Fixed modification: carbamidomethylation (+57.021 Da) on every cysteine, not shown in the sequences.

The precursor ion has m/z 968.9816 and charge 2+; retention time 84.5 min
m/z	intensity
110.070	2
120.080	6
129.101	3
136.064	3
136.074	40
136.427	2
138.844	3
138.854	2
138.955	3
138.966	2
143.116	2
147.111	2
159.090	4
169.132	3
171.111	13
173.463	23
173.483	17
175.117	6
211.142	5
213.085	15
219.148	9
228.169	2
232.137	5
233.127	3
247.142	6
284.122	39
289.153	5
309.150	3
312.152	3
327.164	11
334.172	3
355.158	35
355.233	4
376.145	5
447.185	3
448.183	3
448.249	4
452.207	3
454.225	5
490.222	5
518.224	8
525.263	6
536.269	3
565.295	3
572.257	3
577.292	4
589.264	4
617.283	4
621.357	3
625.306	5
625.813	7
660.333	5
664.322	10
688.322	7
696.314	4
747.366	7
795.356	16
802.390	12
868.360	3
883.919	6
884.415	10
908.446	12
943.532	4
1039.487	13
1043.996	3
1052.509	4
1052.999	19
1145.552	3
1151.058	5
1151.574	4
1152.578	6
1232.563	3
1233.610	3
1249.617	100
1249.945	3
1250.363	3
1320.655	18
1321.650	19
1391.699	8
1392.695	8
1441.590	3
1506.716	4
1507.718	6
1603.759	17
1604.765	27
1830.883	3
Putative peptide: VAYPDAAPIMLMSESSVR - 99%
Formula: C84H137N21O27S2; Precursor error: +2.7 ppm; Intensity explained: 68%; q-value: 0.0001; Order not fixed by the main ion series: V1-A2, S15-V17
Assigned peaks: 136.074 imm Y; 143.116 a2; 171.111 b2; 175.117 y1; 211.142 internal PI; 213.085 internal PD; 284.122 internal PDA; 334.172 b3; 355.158 internal PDAA; 376.145 internal YPD; 447.185 internal AYPD; 448.249 y4; 452.207 internal PDAAP; 565.295 internal PDAAPI; 577.292 y5; 617.283 b6; 625.306 y11++; 625.813 y11++ M+1; 660.333 a7; 664.322 y6; 688.322 b7; 795.356 y7; 802.390 y15++; 883.919 y16++; 884.415 y16++ M+1; 908.446 y8; 1039.487 y9; 1152.578 y10; 1249.617 y11; 1320.655 y12; 1321.650 y12 M+1; 1391.699 y13; 1392.695 y13 M+1; 1506.716 y14; 1507.718 y14 M+1; 1603.759 y15; 1604.765 y15 M+1

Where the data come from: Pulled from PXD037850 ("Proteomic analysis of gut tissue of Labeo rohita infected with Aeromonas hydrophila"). Species sampled: Labeo rohita. Sample conditions: material: intestine tissue; treatment: vehicle (PBS injection); time: 48 hours post infection. Protease: trypsin. Instrument: Orbitrap Fusion (fragmentation by HCD).